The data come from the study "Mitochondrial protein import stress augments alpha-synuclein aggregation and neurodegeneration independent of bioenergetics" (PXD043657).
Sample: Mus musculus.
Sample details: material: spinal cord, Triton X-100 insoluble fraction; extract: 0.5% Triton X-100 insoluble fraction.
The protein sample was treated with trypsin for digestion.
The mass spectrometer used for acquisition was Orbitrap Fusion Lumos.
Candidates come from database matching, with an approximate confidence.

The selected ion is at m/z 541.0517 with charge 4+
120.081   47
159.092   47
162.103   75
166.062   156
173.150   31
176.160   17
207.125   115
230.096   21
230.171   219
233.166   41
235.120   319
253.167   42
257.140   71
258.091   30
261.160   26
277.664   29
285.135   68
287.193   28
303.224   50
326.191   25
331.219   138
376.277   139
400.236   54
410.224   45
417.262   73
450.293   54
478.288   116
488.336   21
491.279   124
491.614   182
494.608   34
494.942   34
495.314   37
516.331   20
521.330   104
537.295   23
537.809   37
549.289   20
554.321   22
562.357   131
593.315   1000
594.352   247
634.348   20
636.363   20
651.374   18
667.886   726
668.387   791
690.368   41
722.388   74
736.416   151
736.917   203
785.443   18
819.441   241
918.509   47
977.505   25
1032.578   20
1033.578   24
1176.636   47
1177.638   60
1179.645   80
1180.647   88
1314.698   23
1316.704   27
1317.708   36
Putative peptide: (tmt)-TFDPHFLRVPC(cam)WK(tmt)
ID confidence: 99%
Modified residues: a TMT 6/10/11-plex tag on the N-terminus, carbamidomethylation on C11 and a TMT 6/10/11-plex tag on K13
Chemical formula: C97[13C]8H155N23[15N]2O22S
Precursor mass error: +3.2 ppm
Explained intensity: 82%
Protein match: Myelin-oligodendrocyte glycoprotein (Mog, Q61885)
Position in protein: 195-207
Order taken from the database: none
Peak annotations:
120.081   47 [immonium F]
159.092   47 [immonium W]
162.103   75 [?]
166.062   156 [?]
173.150   31 [?]
176.160   17 [?]
207.125   115 [int PH-CO]
230.096   21 [int PC(cam)-CO]
230.171   219 [intact tag]
233.166   41 [int FL-CO]
235.120   319 [int PH]
253.167   42 [?]
257.140   71 [int HF-CO]
258.091   30 [int PC(cam)]
261.160   26 [int FL]
277.664   29 [?]
285.135   68 [int HF]
287.193   28 [?]
303.224   50 [a1]
326.191   25 [?]
331.219   138 [b1]
376.277   139 [y1]
400.236   54 [?]
410.224   45 [y4²⁺]
417.262   73 [int FLR]
450.293   54 [a2]
478.288   116 [b2]
488.336   21 [?]
491.279   124 [y9³⁺]
491.614   182 [y9³⁺ isotope]
494.608   34 [?]
494.942   34 [?]
495.314   37 [?]
516.331   20 [int FLRV]
521.330   104 [?]
537.295   23 [?]
537.809   37 [y6²⁺]
549.289   20 [?]
554.321   22 [int HFLR]
562.357   131 [y2]
593.315   1000 [b3]
594.352   247 [y7²⁺]
634.348   20 [?]
636.363   20 [?]
651.374   18 [int PHFLR]
667.886   726 [y8²⁺]
668.387   791 [y8²⁺ isotope]
690.368   41 [b4]
722.388   74 [y3]
736.416   151 [y9²⁺]
736.917   203 [y9²⁺ isotope]
785.443   18 [?]
819.441   241 [y4]
918.509   47 [y5]
977.505   25 [?]
1032.578   20 [?]
1033.578   24 [?]
1176.636   47 [?]
1177.638   60 [?]
1179.645   80 [?]
1180.647   88 [?]
1314.698   23 [?]
1316.704   27 [?]
1317.708   36 [?]